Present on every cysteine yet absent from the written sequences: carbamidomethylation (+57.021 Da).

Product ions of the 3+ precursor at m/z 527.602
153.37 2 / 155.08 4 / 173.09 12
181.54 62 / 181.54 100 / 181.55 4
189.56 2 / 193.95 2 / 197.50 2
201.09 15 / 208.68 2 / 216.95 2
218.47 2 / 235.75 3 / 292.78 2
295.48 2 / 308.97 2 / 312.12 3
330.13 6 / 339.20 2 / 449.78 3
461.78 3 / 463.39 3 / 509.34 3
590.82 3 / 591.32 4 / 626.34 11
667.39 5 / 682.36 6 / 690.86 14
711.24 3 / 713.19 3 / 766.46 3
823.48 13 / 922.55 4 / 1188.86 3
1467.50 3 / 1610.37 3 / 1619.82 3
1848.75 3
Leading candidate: AEEAEEVGVEHLLR
Estimated probability: 99%
Alternatives: n/a
Molecular formula: C67H109N19O25; Theoretical neutral mass: 1579.7842 Da; Matched intensity: 29%; Cleavages seen: 7 of 13; Protein's organism: Homo sapiens; Precursor neutral mass: 1579.784 Da
What each peak is: 173.09 = a(2) | 201.09 = b(2) | 312.12 = b(3)-H2O | 330.13 = b(3) | 461.78 = y(8)++ | 590.82 = y(10)++ | 591.32 = y(10)++ iso1 | 626.34 = y(11)++ | 667.39 = y(5) | 690.86 = y(12)++ | 766.46 = y(6) | 823.48 = y(7) | 922.55 = y(8)

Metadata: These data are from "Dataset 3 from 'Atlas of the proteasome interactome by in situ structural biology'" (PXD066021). Sample origin: Homo sapiens. Sample conditions: strain: HCT116; material: cells; genotype: RPN11 biotin-TEV tagged knock-in; treatment: in situ SDA UV crosslinking. Digested with trypsin. Spectra from Orbitrap Eclipse.